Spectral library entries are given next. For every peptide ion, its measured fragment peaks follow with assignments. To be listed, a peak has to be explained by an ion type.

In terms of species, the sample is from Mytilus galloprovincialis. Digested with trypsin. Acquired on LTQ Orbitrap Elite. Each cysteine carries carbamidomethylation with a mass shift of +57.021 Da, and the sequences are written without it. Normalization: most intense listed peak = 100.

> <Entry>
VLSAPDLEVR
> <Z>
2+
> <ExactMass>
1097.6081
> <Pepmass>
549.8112
      M/Z Intensity     label
  886.462       100        y8
  185.165        97        a2
  728.393        79        y6
  516.314        74        y4
  274.187        55        y2
  213.087        54   int(PD)
  175.119        49        y1
  213.160        40        b2
  455.213        29 int(PDLE)
  631.341        24        y5
  282.181        24    b3-H2O
  326.171        20  int(PDL)
  257.161        19    y2-NH3
  201.123        15   int(LS)
  799.430        13        y7
  999.545        12        y9
  711.365        11    y6-NH3
  183.112        11 int(LS-H2O)
  403.230         9        y3
  243.134         9   int(LE)
  185.092         9 int(PD-CO)
  229.118         8   int(DL)
  300.192         7        b3
  284.124         6  int(APD)
  554.283         5 int(PDLEV)
Posterior probability: 99%

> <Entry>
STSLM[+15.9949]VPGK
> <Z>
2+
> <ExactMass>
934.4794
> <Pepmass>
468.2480
      M/Z Intensity     label
  301.187       100        y3
  161.092        33        a2
  204.134        30        y2
  171.077        22    b2-H2O
  348.159        21 int(SLM[+15.9949])
  173.129        18 int(SL-CO)
  201.123        14   int(SL)
  147.113        14        y1
  189.087        13        b2
  219.116        11 int(M[+15.9949]V-CO)
  129.102        10    y1-H2O
  258.109        10    b3-H2O
  400.255         9        y4
  284.161         8    y3-NH3
  547.292         8        y5
  130.086         7    y1-NH3
  186.124         6    y2-H2O
  283.176         6    y3-H2O
  261.127         5 int(LM[+15.9949])
  683.409         5  y7-CH4SO
  660.376         4        y6
  197.129         3   int(VP)
  247.111         3 int(M[+15.9949]V)
  155.082         3   int(PG)
  747.402         3        y7
  330.148         3 int(SLM[+15.9949]-H2O)
  302.170         3  int(TSL)
Posterior probability: 99%

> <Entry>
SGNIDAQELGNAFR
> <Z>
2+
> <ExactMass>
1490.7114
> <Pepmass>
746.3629
      M/Z Intensity     label
 1005.509       100        y9
  120.080        99 immonium F
  259.104        73        b3
 1120.528        63       y10
  175.119        50        y1
  677.375        40        y6
  806.416        33        y7
  145.061        32        b2
  564.291        32        y5
  117.066        29        a2
  934.477        27        y8
  101.071        24 immonium Q
  158.093        21    y1-NH3
  102.055        20 immonium E
Posterior probability: 99%

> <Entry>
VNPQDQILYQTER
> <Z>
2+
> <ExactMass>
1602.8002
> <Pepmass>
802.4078
      M/Z Intensity     label
  809.415       100        y6
 1165.583        95        y9
 1050.557        89        y8
  696.330        63        y5
  175.119        63        y1
  922.497        59        y7
  244.093        54   int(QD)
  341.145        53  int(PQD)
  226.119        52   int(PQ)
 1293.640        51       y10
  469.203        36 int(PQDQ)
 1390.697        31       y11
 1276.618        28   y10-NH3
  136.075        27 immonium Y
  101.071        26 immonium Q
 1033.533        26    y8-NH3
  357.176        24  int(DQI)
  405.209        23        y3
  533.268        22        y4
  372.150        18  int(QDQ)
  292.128        17   int(YQ)
  197.092        13    b2-NH3
  582.287        13 int(PQDQI)
  214.118        12        b2
  304.161        12        y2
  388.182        11    y3-NH3
  186.123         9        a2
  516.240         7    y4-NH3
  470.261         7 int(DQIL)
  227.175         6   int(IL)
  231.097         6   int(TE)
  287.134         6    y2-NH3
  158.092         6    y1-NH3
  112.087         6 immonium R-NH3
Posterior probability: 99%

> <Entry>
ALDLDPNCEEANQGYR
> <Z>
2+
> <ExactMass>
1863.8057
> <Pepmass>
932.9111
      M/Z Intensity     label
 1337.553       100       y11
  157.133        70        a2
  300.155        44        b3
  201.123        40 int(LD-CO)
  229.118        31   int(LD)
  185.128        31        b2
  837.384        25        y7
 1126.461        25        y9
  708.343        24        y6
 1240.501        22       y10
  175.119        20        y1
  212.103        17   int(PN)
  966.424        13        y8
  395.204        13        y3
  372.133        11  int(PNC)
  637.305        11        y5
  344.144        10  int(DLD)
 1223.469         9   y10-NH3
  419.123         8  int(CEE)
  290.080         7   int(CE)
  630.218         7 int(PNCEE)
  136.075         7 immonium Y
  620.280         7    y5-NH3
  523.263         6        y4
  501.176         6 int(PNCE)
  701.258         5 int(PNCEEA)
  275.081         5   int(NC)
  158.093         5    y1-NH3
  506.235         4    y4-NH3
  457.227         4 int(LDLD)
  243.110         4   int(NQ)
  321.156         4    y2-NH3
  133.043         4 immonium C(cam)
  533.167         4 int(NCEE)
  330.130         4  int(EEA)
 1548.624         3   y13-NH3
  948.416         3    y8-H2O
Posterior probability: 99%